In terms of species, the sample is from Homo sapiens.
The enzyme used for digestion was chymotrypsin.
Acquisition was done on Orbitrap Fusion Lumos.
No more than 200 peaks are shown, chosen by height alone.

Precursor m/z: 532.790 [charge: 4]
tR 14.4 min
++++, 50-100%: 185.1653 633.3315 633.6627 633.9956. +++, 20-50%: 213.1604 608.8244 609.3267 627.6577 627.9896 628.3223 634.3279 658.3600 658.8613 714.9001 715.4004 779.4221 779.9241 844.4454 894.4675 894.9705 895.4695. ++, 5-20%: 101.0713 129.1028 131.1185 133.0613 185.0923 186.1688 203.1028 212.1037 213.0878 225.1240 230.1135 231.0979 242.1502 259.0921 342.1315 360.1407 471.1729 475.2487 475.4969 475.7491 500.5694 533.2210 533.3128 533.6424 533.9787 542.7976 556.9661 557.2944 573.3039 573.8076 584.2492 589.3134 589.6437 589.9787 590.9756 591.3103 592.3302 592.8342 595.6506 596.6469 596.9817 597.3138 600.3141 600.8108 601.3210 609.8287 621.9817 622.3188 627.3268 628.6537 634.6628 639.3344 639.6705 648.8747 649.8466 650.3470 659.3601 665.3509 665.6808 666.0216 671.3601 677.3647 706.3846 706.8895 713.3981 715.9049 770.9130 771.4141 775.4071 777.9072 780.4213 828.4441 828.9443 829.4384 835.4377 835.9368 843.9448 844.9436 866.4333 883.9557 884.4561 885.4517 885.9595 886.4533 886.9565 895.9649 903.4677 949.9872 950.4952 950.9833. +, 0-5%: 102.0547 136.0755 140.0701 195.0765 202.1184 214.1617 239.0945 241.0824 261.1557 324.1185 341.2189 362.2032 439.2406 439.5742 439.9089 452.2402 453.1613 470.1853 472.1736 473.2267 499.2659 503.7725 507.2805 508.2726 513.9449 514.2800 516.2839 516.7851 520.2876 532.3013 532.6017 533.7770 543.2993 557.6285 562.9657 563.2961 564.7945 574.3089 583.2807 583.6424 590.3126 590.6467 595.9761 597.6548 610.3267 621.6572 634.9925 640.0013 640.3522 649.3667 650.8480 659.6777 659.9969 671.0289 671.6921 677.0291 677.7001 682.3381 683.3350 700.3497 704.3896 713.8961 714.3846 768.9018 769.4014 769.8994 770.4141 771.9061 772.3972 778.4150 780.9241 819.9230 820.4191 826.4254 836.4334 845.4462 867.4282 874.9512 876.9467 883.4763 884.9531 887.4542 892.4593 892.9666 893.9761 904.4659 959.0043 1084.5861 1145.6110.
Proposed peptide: VLQTEELVANKQQRETKN
ID confidence: 99%
Molecular formula: C89H154N28O32
Monoisotopic mass: 2127.1284 Da
Intensity explained: 52%
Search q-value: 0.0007
Species: Homo sapiens
Cleavage: one end was not made by the enzyme
Order taken from the database: Q13-E15
Explained peaks:
101.07	immonium Q
102.05	immonium E
133.06	y1
185.17	a2
186.17	a2 M+1
202.12	internal-QT-CO
203.10	internal-TE-CO
212.10	internal-QT-H2O
213.09	internal-TE-H2O
213.16	b2
214.16	b2 M+1
230.11	internal-QT
231.10	internal-TE
241.08	internal-EE-H2O
242.15	internal-LQ
259.09	internal-EE
261.16	y2
341.22	b3
342.13	internal-TEE-H2O
360.14	internal-TEE
362.20	y3
439.24	y11^3
439.57	y11^3 M+1
439.91	y11^3 M+2
452.24	y7^2
473.23	internal-TEEL
499.27	internal-NKQQ
507.28	y8-H2O^2
516.28	y8^2
516.79	y8^2 M+1
562.97	y14^3
563.30	y14^3 M+1
564.79	y9-NH3^2
573.30	y9^2
573.81	y9^2 M+1
574.31	y9^2 M+2
596.65	y15^3
596.98	y15^3 M+1
597.31	y15^3 M+2
600.31	y10-NH3^2
600.81	y10-NH3^2 M+1
608.82	y10^2
609.33	y10^2 M+1
609.83	y10^2 M+2
610.33	y10^2 M+3
639.33	y16^3
639.67	y16^3 M+1
640.00	y16^3 M+2
649.85	y11-NH3^2
650.35	y11-NH3^2 M+1
650.85	y11-NH3^2 M+2
658.36	y11^2
658.86	y11^2 M+1
659.36	y11^2 M+2
677.03	y17^3
682.34	b6-H2O
683.34	b6-H2O M+1
700.35	b6
706.38	y12-NH3^2
706.89	y12-NH3^2 M+1
714.90	y12^2
715.40	y12^2 M+1
715.90	y12^2 M+2
770.41	y13-H2O^2
770.91	y13-NH3^2
771.41	y13-NH3^2 M+1
775.41	y6
779.42	y13^2
779.92	y13^2 M+1
780.42	y13^2 M+2
780.92	y13^2 M+3
835.44	y14-NH3^2
835.94	y14-NH3^2 M+1
836.43	y14-NH3^2 M+2
843.94	y14^2
844.45	y14^2 M+1
844.94	y14^2 M+2
845.45	y14^2 M+3
885.96	y15-NH3^2
886.45	y15-NH3^2 M+1
886.96	y15-NH3^2 M+2
887.45	y15-NH3^2 M+3
894.47	y15^2
894.97	y15^2 M+1
895.47	y15^2 M+2
895.96	y15^2 M+3
903.47	y7
904.47	y7 M+1
949.99	y16-NH3^2
950.50	y16-NH3^2 M+1
1145.61	y9